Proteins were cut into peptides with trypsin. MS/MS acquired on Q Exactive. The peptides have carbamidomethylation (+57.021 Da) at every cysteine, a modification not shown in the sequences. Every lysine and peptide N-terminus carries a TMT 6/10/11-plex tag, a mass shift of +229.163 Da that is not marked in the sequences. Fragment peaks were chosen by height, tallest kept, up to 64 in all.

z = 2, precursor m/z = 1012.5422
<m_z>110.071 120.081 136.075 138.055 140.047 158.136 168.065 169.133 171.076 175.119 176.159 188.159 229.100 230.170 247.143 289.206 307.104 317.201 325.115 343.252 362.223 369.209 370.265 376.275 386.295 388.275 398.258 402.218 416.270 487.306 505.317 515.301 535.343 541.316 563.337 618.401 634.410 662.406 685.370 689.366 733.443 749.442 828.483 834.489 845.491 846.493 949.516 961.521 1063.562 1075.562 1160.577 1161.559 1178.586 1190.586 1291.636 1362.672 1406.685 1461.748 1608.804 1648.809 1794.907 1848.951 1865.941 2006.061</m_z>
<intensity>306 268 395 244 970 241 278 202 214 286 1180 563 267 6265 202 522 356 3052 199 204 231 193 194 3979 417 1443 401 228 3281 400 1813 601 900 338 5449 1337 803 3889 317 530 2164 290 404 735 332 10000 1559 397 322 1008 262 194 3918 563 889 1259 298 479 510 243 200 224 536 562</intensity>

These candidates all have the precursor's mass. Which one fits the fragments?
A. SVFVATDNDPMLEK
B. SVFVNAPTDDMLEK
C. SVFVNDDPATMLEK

Answer: A
Per candidate, the matched b and y ions number 23 for A, 13 for B and 13 for C.

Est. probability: 0.99
Peak assignments: {"120.081": "imm F", "229.100": "int PM", "230.170": "tag ion", "247.143": "int VF", "289.206": "a1", "317.201": "b1", "376.275": "y1", "388.275": "a2", "398.258": "b2-H2O", "416.270": "b2", "487.306": "y2-H2O", "505.317": "y2", "535.343": "a3", "563.337": "b3", "618.401": "y3", "634.410": "a4", "662.406": "b4", "733.443": "b5", "749.442": "y4", "828.483": "y5-H2O", "834.489": "b6", "846.493": "y5", "949.516": "b7", "961.521": "y6", "1063.562": "b8", "1075.562": "y7", "1160.577": "b9-H2O", "1161.559": "b9-NH3", "1178.586": "b9", "1190.586": "y8", "1291.636": "y9", "1362.672": "y10", "1406.685": "b11", "1461.748": "y11", "1608.804": "y12", "1648.809": "b13"}